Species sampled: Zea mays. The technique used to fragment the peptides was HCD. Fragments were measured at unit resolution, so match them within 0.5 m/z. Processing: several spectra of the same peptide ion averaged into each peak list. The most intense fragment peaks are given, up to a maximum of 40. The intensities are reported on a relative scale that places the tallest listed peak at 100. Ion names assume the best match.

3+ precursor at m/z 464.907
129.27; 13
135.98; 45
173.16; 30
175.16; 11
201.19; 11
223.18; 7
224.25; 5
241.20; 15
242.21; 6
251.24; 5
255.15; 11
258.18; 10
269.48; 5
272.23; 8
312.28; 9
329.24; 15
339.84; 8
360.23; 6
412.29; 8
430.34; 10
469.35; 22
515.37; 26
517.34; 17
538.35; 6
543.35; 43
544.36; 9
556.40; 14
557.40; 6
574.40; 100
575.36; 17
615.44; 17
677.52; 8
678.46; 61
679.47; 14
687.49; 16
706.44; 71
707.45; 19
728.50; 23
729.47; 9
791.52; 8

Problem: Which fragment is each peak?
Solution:
immonium Y 135.98
y1 175.16
b2-NH3 241.20
b2 258.18
y2 272.23
y3-NH3 312.28
y3 329.24
b4 412.29
y4 430.34
a5 515.37
y5 517.34
b5 543.35
b5 iso1 544.36
y6-H2O 556.40
y6-H2O iso1 557.40
y6 574.40
y6 iso1 575.36
y7 687.49
b6 706.44
b6 iso1 707.45

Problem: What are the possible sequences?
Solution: TRPGMYIGSTGPR
Confidence in the match: 0.99
Not ruled out: none in contention

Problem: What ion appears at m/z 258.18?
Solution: The ion at m/z 258.18 is b2, corresponding to the first 2 residues (TR), charge 1+.